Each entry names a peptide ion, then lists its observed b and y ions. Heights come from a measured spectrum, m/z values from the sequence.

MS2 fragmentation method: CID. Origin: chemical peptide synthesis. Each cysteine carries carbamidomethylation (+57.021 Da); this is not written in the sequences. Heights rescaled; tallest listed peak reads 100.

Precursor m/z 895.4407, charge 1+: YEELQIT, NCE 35
(293.113,2) (b2); (361.208,3) (y3); (422.156,8) (b3); (474.292,1) (y4)
(535.240,10) (b4); (603.335,3) (y5); (663.298,26) (b5); (776.383,100) (b6)

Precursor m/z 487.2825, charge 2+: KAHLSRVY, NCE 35
(182.081,14) (y1); (200.139,5) (b2); (262.645,9) (y4^2); (281.150,1) (y2)
(319.187,7) (y5^2); (337.198,5) (b3); (347.211,6) (b6^2); (387.716,100) (y6^2)
(396.746,31) (b7^2); (423.235,32) (y7^2); (437.251,4) (y3); (450.282,8) (b4)
(524.283,24) (y4); (537.314,2) (b5); (637.367,30) (y5); (693.415,3) (b6)
(774.426,20) (y6); (792.484,11) (b7); (845.463,13) (y7)

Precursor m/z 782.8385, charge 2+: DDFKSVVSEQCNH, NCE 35
(378.130,4) (b3); (387.645,2) (y6^2); (396.200,2) (b7^2); (430.150,6) (y3)
(486.714,1) (y8^2); (506.225,7) (b4); (530.230,2) (y9^2); (558.209,8) (y4)
(568.267,1) (b10^2); (593.257,9) (b5); (594.277,15) (y10^2); (648.282,2) (b11^2)
(667.812,100) (y11^2); (687.252,14) (y5); (692.325,14) (b6); (705.304,2) (b12^2)
(725.325,20) (y12^2); (774.284,78) (y6); (791.393,6) (b7); (873.352,47) (y7)
(878.425,5) (b8); (972.420,22) (y8); (1007.468,7) (b9); (1059.452,63) (y9)
(1135.527,3) (b10); (1187.547,3) (y10); (1295.557,2) (b11); (1409.600,5) (b12)

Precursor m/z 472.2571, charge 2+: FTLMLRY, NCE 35
(182.081,16) (y1); (249.123,37) (b2); (338.182,9) (y2); (348.199,8) (y5^2)
(362.207,6) (b3); (381.720,30) (b6^2); (451.266,26) (y3); (493.248,6) (b4)
(582.307,37) (y4); (606.332,3) (b5); (695.391,100) (y5); (762.433,26) (b6)
(796.439,6) (y6)

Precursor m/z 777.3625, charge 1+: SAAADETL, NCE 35
(301.151,5) (b4); (362.192,2) (y3); (416.178,17) (b5); (477.219,9) (y4)
(545.220,60) (b6); (548.256,13) (y5); (619.293,28) (y6); (646.268,100) (b7)

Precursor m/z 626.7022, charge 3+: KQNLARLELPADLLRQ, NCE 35
(303.178,1) (y2); (356.217,2) (b6^2); (406.735,23) (y7^2); (412.759,2) (b7^2)
(416.262,3) (y3); (463.277,4) (y8^2); (477.280,13) (b8^2); (484.288,2) (b4)
(529.346,24) (y4); (533.822,19) (b9^2); (582.348,4) (b10^2); (584.340,9) (y10^2)
(617.867,2) (b11^2); (644.373,10) (y5); (662.391,3) (y11^2); (675.380,21) (b12^2)
(697.909,8) (y12^2); (715.410,9) (y6); (731.922,4) (b13^2); (754.451,10) (y13^2)
(788.464,3) (b14^2); (811.473,63) (y14^2); (812.462,56) (y7); (866.515,29) (b15^2)
(875.502,100) (y15^2); (925.547,7) (y8); (953.553,4) (b8); (1066.637,9) (b9)